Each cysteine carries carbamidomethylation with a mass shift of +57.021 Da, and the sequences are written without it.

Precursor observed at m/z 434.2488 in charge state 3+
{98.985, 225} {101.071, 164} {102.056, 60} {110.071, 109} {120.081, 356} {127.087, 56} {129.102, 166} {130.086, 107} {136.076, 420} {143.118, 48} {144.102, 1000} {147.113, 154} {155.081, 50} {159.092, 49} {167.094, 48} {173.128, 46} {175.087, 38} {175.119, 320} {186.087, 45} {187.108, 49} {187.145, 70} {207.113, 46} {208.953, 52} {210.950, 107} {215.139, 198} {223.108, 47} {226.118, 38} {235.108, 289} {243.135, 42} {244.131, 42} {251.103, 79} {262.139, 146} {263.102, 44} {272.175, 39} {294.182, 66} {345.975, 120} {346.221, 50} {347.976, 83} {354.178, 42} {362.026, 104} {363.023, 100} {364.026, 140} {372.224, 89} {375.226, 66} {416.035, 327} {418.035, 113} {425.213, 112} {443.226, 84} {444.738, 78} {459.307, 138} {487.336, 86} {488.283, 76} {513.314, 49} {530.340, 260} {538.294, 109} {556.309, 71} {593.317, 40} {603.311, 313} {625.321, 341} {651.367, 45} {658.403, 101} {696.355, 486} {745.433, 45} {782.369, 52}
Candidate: QATAALSQALK[Carbamyl]R
P(correct): 90%
Runners-up: n/a
Molecular formula: C54H97N19O18; Calculated mass: 1299.7259 Da; Precursor error: -1.0 ppm; Matched intensity: 19%; Bonds covered: 7 of 11; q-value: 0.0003; Species: Pseudomonas aeruginosa; Residues the ladder does not order: Q1-A5
Ion assignments:
101.071,a1
175.119,y1
226.118,int ATA-H2O
244.131,int ATA
346.221,y2
354.178,b4-H2O
425.213,b5-H2O
443.226,b5
459.307,y3
513.314,y4-NH3
530.340,y4
538.294,b6-H2O
556.309,b6
658.403,y5
745.433,y6

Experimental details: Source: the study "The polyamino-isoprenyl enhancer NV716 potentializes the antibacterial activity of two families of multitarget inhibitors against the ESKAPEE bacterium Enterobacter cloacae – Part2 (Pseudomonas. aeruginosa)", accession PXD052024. Sample: Pseudomonas aeruginosa BWHPSA046. The enzyme used for digestion was trypsin. What were the spectra measured on? Q Exactive Plus. The peak lists were processed by MaxQuant, which moves fragments of known charge to their 1+ m/z.